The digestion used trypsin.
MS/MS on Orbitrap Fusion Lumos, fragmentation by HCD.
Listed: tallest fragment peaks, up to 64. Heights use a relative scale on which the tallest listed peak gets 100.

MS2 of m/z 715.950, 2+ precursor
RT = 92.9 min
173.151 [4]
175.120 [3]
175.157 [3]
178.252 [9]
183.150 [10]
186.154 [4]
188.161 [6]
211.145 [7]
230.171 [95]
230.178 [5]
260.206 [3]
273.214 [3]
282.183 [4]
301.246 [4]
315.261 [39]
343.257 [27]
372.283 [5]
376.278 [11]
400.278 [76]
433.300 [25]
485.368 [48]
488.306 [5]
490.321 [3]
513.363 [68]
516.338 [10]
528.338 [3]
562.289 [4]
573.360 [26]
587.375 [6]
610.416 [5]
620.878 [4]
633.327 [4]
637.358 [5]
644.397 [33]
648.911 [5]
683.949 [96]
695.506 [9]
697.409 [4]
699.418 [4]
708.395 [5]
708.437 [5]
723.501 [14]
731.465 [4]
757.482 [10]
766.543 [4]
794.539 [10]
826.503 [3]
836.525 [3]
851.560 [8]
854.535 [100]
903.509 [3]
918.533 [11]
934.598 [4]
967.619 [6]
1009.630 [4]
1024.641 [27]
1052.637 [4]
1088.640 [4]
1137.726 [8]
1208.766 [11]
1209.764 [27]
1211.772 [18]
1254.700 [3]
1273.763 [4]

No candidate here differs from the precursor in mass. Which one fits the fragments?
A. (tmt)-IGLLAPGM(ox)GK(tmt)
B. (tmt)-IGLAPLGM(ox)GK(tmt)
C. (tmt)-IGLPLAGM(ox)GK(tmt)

The answer is C. The counts of b and y ions that match are 10 for A, 10 for B and 13 for C.

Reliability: very high, 99%
Peak identities: 230.171 = intact tag | 282.183 = internal PLA | 315.261 = a1 | 343.257 = b1 | 372.283 = a2 | 376.278 = y1 | 400.278 = b2 | 433.300 = y2 | 485.368 = a3 | 513.363 = b3 | 516.338 = y3-CH4SO | 573.360 = y4-CH4SO | 610.416 = b4 | 637.358 = y4 | 644.397 = y5-CH4SO | 683.949 = p-CH4SO 2+ | 695.506 = a5 | 708.395 = y5 | 723.501 = b5 | 757.482 = y6-CH4SO | 766.543 = a6 | 794.539 = b6 | 851.560 = b7 | 854.535 = y7-CH4SO | 918.533 = y7 | 934.598 = b8-CH4SO | 967.619 = y8-CH4SO | 1024.641 = y9-CH4SO | 1088.640 = y9